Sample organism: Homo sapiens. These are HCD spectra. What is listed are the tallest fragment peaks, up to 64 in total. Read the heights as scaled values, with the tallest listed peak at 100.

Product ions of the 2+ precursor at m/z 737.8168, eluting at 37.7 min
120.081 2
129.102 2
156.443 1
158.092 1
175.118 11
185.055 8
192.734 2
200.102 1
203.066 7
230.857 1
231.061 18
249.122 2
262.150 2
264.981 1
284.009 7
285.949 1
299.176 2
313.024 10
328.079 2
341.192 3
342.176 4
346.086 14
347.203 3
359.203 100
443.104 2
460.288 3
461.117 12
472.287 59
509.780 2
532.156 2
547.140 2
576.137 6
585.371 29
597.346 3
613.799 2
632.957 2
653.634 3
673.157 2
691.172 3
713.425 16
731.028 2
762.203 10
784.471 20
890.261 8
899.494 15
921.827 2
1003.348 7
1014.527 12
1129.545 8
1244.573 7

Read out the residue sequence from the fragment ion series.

The 2+ precursor at m/z 737.8168 corresponds to a neutral mass of 1473.619 Da.

y series, read from the C-terminus, starting from water plus a proton (19.018):
y1 175.118: +156.100 = R
y2 262.150: +87.032 = S
y3 359.203: +97.053 = P
y4 472.287: +113.084 = L/I
y5 585.371: +113.084 = L/I
y6 713.425: +128.054 = Q
y7 784.471: +71.046 = A
y8 899.494: +115.023 = D
y9 1014.527: +115.033 = D
y10 1129.545: +115.018 = D
y11 1244.573: +115.028 = D
From the last y ion to the intact peptide (MH+): 230.05 = perhaps D + D

b series, read from the N-terminus, beginning at a proton (1.007):
b2 231.061: +230.054 = perhaps D + D
b3 346.086: +115.025 = D
b4 461.117: +115.031 = D
b5 576.137: +115.020 = D
b6 691.172: +115.035 = D
b7 762.203: +71.031 = A
b8 890.261: +128.058 = Q
b9 1003.348: +113.087 = L/I

Together the steps give [230.054 Da]DDDDAQLLPSR, with each open stretch written as its mass. Read L as L or I.

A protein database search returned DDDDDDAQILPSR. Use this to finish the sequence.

The gap of 230.054 is DD, calculated 230.054.
The whole peptide comes to 1473.622 Da, against 1473.619 measured.

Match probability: 99%
Explained peaks: 359.203 y3, 472.287 y4, 585.371 y5, 784.471 y7, 231.061 b2, 713.425 y6, 899.494 y8, 346.086 b3, 461.117 b4, 1014.527 y9, 175.118 y1, 762.203 b7, 1129.545 y10, 890.261 b8, 1244.573 y11, 1003.348 b9, 203.066 a2, 576.137 b5, 342.176 y3-NH3, 691.172 b6, 341.192 y3-H2O, 673.157 b6-H2O, 443.104 b4-H2O, 262.150 y2, 328.079 b3-H2O, 158.092 y1-NH3, 200.102 internal-AQ